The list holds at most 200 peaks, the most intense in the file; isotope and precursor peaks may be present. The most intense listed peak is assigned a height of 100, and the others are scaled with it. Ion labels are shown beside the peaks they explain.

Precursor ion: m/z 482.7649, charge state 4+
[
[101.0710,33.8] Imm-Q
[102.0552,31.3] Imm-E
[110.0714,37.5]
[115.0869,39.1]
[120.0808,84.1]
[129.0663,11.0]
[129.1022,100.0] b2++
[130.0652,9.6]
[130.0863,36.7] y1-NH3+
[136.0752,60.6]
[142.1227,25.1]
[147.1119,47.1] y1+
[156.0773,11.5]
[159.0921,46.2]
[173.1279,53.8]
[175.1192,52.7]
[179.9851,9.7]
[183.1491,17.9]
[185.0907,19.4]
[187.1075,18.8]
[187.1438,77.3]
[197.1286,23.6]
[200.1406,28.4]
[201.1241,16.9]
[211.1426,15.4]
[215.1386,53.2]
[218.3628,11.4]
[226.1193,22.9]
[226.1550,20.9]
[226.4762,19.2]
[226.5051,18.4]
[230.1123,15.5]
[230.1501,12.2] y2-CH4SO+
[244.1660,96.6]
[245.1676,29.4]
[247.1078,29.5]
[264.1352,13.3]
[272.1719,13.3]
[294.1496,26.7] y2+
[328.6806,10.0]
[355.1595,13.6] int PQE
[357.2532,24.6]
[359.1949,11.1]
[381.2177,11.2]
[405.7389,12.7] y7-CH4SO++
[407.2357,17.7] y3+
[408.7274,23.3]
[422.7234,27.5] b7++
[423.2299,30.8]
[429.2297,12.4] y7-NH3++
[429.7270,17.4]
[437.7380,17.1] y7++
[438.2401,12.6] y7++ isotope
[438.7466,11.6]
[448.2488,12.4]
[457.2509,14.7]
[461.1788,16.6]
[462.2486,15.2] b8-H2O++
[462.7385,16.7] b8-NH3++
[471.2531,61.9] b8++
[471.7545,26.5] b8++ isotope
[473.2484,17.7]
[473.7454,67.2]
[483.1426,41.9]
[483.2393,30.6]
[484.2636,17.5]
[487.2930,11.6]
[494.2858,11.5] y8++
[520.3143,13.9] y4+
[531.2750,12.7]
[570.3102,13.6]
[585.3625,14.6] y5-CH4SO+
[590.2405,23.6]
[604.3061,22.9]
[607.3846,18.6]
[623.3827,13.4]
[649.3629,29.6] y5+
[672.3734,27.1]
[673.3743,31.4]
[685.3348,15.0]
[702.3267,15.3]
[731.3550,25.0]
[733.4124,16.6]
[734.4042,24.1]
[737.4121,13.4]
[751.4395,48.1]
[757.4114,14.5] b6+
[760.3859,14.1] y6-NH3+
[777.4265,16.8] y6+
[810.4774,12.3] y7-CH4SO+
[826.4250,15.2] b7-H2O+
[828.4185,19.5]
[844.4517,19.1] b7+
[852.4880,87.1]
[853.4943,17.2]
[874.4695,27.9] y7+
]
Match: KKEEEISPIPQELLM[Oxidation]K
Probability: 0.99
Runners-up: none in contention
Theoretical neutral mass: 1927.0336 Da
Cleavages seen: 11 of 15
Protein match: DNA replication licensing factor MCM2 (MCM2, P29469)
Protein's organism: Saccharomyces cerevisiae
Order not shown by the fragments: E3-I6

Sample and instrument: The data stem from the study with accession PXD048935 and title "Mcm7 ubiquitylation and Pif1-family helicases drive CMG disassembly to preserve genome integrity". Material from Saccharomyces cerevisiae was analysed. The study asks which proteins partner with the F-box protein Dia2 of the SCF-Dia2 ubiquitin ligase in budding yeast, and which partners depend on the Dia2 TPR domain. Protein A-tagged Dia2 or Dia2∆TPR was immunoprecipitated from S-phase cell extracts. Controls were TAP tag alone and TAP-tagged Sld5 of the CMG helicase. Recorded for this sample: strain: W303 background; material: cell extract immunoprecipitate; time: mid S-phase; extract: IgG immunoprecipitation, gel lane cut into 40 slices. Proteins were subjected to digestion with trypsin. The mass spectrometer was Orbitrap Exploris 480.